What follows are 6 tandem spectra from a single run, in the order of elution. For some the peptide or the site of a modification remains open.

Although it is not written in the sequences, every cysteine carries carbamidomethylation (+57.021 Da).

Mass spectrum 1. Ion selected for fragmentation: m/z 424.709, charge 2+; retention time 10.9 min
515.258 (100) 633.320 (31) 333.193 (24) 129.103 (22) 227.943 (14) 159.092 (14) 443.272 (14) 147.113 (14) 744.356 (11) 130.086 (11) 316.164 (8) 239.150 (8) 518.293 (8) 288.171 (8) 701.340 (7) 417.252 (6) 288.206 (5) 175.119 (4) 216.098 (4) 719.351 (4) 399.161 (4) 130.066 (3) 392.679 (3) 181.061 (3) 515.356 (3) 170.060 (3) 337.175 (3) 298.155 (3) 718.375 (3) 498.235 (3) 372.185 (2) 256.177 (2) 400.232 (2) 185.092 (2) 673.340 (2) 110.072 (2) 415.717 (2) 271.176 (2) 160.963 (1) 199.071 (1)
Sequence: SQDTEIR (confidence 0.95)
Peak labels:
m/z 175.119: y1
m/z 199.071: b2-NH3
m/z 216.098: b2
m/z 271.176: y2-NH3
m/z 288.206: y2
m/z 372.185: y6-H2O(2+)
m/z 417.252: y3
m/z 518.293: y4
m/z 633.320: y5
m/z 744.356: y6-NH3

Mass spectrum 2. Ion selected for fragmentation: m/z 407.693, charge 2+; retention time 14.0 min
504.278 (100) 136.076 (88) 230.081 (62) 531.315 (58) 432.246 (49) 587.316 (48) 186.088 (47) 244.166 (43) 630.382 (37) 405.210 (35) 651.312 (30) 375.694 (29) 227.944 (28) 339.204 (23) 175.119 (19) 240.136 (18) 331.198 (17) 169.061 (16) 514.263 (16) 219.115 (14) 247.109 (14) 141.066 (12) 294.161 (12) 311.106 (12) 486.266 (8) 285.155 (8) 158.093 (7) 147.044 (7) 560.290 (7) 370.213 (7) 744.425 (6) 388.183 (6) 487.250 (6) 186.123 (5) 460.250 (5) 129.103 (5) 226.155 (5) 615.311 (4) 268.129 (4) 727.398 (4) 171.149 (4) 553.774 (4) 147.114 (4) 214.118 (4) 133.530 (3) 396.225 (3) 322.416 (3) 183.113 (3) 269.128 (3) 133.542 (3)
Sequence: not identified

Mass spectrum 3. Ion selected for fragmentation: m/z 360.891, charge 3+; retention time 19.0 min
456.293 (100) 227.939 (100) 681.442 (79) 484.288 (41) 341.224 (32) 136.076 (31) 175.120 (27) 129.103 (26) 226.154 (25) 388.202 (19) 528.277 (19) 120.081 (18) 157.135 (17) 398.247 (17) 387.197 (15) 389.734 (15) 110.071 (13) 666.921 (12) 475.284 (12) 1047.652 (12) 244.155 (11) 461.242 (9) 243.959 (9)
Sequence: LATNPKPAIR (confidence 0.90)
Peak labels:
m/z 157.135: a2
m/z 175.120: y1
m/z 226.154: int. PK
m/z 341.224: y6(2+)
m/z 389.734: y7-NH3(2+)
m/z 398.247: y7(2+)
m/z 456.293: y4
m/z 475.284: y9-H2O(2+)
m/z 484.288: y9(2+)
m/z 681.442: y6

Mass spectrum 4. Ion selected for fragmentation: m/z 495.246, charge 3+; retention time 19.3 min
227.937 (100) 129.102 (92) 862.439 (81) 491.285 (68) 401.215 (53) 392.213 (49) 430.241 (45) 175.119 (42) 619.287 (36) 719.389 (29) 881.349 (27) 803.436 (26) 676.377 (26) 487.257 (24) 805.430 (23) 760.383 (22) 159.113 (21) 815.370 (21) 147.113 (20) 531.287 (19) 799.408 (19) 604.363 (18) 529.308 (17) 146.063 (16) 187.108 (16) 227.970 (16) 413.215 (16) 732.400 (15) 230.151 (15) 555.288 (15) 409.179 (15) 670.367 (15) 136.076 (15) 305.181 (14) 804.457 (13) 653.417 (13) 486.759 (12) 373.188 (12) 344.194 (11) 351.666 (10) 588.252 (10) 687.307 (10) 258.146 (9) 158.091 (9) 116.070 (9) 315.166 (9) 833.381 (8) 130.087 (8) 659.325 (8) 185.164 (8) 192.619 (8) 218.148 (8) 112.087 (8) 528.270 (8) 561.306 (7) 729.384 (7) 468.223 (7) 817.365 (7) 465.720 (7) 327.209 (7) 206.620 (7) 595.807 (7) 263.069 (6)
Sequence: unidentified

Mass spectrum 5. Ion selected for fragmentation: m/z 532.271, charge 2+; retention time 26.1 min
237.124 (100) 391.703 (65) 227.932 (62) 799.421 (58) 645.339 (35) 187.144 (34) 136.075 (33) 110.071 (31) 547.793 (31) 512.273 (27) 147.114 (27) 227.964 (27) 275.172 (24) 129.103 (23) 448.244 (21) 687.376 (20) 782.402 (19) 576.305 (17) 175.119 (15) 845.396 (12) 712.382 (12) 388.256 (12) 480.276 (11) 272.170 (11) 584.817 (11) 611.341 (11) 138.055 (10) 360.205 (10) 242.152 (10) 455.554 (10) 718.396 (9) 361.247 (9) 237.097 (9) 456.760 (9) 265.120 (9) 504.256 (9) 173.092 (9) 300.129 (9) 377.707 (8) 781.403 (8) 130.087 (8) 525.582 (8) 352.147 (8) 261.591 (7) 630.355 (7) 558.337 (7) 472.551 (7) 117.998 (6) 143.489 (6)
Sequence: TYSTSYTLK (confidence 0.85)
Species: Heterocephalus glaber
Peak labels:
m/z 129.103: y1-H2O
m/z 130.087: y1-NH3
m/z 136.075: Y immonium
m/z 147.114: y1
m/z 237.124: a2
m/z 265.120: b2
m/z 352.147: b3
m/z 361.247: y3
m/z 391.703: y7-NH3(2+)
m/z 611.341: y5
m/z 712.382: y6
m/z 781.403: y7-H2O
m/z 782.402: y7-NH3
m/z 799.421: y7

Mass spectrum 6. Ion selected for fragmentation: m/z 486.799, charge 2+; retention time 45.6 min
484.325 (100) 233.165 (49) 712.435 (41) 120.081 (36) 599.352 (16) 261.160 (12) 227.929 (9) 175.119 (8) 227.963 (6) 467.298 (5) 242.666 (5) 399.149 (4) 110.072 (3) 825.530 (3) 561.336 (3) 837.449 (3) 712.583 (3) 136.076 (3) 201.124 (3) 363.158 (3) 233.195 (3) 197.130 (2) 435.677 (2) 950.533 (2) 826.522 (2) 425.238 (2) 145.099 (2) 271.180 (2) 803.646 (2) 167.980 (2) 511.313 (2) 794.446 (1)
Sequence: FLLEVPVR (confidence 0.70)
Peak labels:
m/z 120.081: F immonium
m/z 175.119: y1
m/z 197.130: int. VP
m/z 233.165: a2
m/z 261.160: b2
m/z 425.238: int. EVPV
m/z 599.352: y5
m/z 712.435: y6
m/z 825.530: y7

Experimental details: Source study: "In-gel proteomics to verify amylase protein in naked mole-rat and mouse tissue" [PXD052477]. The study covers Mus musculus and Heterocephalus glaber. The sample: extract: in-gel tryptic digest. The protease here was trypsin. Which instrument and fragmentation? Orbitrap Exploris 480 and HCD.